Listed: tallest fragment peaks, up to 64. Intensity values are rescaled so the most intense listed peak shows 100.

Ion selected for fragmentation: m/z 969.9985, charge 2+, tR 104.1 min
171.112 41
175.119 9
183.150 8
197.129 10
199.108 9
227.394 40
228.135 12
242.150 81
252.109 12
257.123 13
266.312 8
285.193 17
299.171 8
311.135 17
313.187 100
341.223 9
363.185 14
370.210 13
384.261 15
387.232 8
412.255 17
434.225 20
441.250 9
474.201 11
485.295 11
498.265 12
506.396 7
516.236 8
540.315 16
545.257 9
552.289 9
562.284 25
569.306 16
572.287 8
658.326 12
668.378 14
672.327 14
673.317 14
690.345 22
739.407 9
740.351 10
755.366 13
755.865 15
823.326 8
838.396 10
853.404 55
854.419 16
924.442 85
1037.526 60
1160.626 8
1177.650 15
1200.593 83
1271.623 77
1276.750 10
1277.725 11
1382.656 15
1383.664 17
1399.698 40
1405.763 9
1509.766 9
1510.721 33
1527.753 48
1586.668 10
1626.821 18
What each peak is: 363.185 -> y3 +TDK, 434.225 -> y4 +A, 562.284 -> y5 +Q, 690.345 -> y6 +Q, 853.404 -> y7 +Y, 924.442 -> y8 +A, 1037.526 -> y9 +L, 1200.593 -> y10 +Y, 1271.623 -> y11 +A, 1399.698 -> y12 +Q, 1527.753 -> y13 +Q, 1626.821 -> y14 +V, 171.112 -> b2 +AV, 242.150 -> b3 +A, 313.187 -> b4 +A, 412.255 -> b5 +V, 540.315 -> b6 +Q, 668.378 -> b7 +Q, 739.407 -> b8 +A, 545.257 -> y5-NH3, 672.327 -> y6-H2O, 673.317 -> y6-NH3, 1382.656 -> y12-NH3, 1510.721 -> y13-NH3, 755.366 -> y13-H2O++, 755.865 -> y13-NH3++, 285.193 -> a4, 384.261 -> a5, 228.135 -> VQ internal, 257.123 -> QQ internal, 299.171 -> AVQ internal, 370.210 -> AAVQ internal, 1383.664 -> y12-NH3 M+1
Likeliest peptide: AVAAVQQAYLAYQQATDK, near certain, 99%
Molecular formula: C86H135N23O28
Monoisotopic mass: 1937.9847 Da
Share of listed intensity explained: 75%
Backbone bonds with an ion: 14 of 17
Organism: Streptococcus pneumoniae
Neutral mass: 1937.982 Da
Residues the ladder does not order: A1-V2, T16-K18

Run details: Sampled organism(s): Streptococcus pneumoniae D39. Cells grown in C+Y to OD600 0.2, detergent lysis and sonication, GFP-Trap pull-down; on-bead miST digestion (deoxycholate, chloroacetamide, Trypsin/LysC), SCX desalting; LC-MS/MS on Orbitrap Exploris 480. Peptides were produced with trypsin as the protease. Mass spectrometer: Orbitrap Exploris 480.